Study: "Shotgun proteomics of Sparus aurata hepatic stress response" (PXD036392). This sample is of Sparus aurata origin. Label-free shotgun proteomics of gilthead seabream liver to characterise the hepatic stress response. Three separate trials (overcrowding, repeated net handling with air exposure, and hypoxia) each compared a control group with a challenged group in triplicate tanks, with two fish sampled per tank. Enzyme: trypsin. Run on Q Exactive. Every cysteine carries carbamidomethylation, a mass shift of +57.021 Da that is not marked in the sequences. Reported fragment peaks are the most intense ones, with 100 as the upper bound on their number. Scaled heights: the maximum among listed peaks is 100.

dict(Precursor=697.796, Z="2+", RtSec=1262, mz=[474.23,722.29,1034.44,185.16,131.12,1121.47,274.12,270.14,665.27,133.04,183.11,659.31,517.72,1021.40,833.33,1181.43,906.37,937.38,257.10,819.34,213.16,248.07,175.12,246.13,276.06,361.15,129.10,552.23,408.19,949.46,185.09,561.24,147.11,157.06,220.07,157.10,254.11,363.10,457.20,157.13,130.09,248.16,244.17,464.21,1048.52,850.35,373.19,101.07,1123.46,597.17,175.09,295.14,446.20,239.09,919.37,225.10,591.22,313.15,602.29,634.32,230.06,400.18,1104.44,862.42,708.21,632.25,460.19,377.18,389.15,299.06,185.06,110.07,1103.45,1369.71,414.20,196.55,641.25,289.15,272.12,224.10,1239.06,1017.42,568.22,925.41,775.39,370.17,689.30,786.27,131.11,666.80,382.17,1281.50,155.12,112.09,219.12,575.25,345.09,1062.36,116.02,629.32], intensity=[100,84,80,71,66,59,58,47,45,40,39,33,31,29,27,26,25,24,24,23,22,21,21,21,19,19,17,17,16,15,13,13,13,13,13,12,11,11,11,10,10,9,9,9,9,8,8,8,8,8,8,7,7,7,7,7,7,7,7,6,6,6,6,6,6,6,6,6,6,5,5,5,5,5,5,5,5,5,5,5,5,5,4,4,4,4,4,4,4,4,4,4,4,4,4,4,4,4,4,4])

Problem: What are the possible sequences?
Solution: ICSPSQGPCCTK (very strong)

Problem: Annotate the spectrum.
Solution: 147.11 y1, 248.16 y2, 408.19 y3, 568.22 y4, 665.27 y5, 722.29 y6, 850.35 y7, 937.38 y8, 1034.44 y9, 517.72 y9 2+, 1121.47 y10, 561.24 y10 2+, 1281.50 y11, 641.25 y11 2+, 274.12 b2, 361.15 b3, 129.10 y1-H2O, 130.09 y1-NH3, 833.33 y7-NH3, 919.37 y8-H2O, 460.19 y8-H2O 2+, 1017.42 y9-NH3, 1103.45 y10-H2O, 1104.44 y10-NH3, 552.23 y10-H2O 2+, 632.25 y11-H2O 2+, 246.13 a2, 254.11 int(SPS-H2O), 272.12 int(SPS), 295.14 int(PSQ-H2O), 313.15 int(PSQ), 370.17 int(PSQG), 400.18 int(SPSQ), 101.07 imm Q, 133.04 imm C(cam)